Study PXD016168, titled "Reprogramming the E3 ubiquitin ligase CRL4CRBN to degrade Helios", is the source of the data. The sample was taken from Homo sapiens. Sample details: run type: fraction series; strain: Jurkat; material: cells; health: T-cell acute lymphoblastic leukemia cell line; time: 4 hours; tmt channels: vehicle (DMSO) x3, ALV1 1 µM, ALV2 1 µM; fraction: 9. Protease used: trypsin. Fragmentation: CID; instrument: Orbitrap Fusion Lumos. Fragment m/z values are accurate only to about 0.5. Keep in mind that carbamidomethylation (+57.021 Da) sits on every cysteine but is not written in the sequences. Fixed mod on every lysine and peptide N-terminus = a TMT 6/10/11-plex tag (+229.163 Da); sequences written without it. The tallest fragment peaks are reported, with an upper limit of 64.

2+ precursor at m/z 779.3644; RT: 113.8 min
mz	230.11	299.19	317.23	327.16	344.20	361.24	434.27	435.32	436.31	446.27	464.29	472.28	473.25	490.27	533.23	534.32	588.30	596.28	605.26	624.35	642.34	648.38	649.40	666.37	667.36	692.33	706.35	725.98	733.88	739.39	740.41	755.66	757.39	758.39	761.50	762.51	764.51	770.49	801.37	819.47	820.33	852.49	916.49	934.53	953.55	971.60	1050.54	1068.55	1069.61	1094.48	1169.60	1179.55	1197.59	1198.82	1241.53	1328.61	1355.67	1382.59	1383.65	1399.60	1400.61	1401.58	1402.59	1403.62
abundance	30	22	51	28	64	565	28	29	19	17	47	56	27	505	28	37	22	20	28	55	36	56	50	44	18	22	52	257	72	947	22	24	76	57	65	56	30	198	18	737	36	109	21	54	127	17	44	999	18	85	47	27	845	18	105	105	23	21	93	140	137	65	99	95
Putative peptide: SFCDLTDEWR
How sure: 99%
Formula: C65[13C]4H101N16[15N]O22S
Monoisotopic mass: 1556.7132 Da
Mass error: +0.7 ppm
Share of listed intensity explained: 77%
Protein: Interferon alpha/beta receptor 2 (IFNAR2, P48551)
Protein positions: 91-100
Organism: Homo sapiens
Neutral mass: 1556.714 Da
Order not fixed by the main ion series: none
Peak annotations:
1068.55 → b7
739.39 → b4
1197.59 → b8
819.47 → y6
361.24 → y2
490.27 → y3
770.49 → parent-18^2
953.55 → b6
852.49 → b5
1241.53 → y9
1383.65 → b9
1094.48 → y8
344.20 → y2-17
472.28 → y3-18
624.35 → b3
934.53 → y7
706.35 → y5
317.23 → b1
464.29 → b2
1169.60 → a8
1050.54 → b7-18
820.33 → y6+i
605.26 → y4
1179.55 → b8-18
1355.67 → a9
740.41 → b4+i
588.30 → y4-17
916.49 → y7-18
596.28 → a3
801.37 → y6-18
1069.61 → b7+i
446.27 → b2-18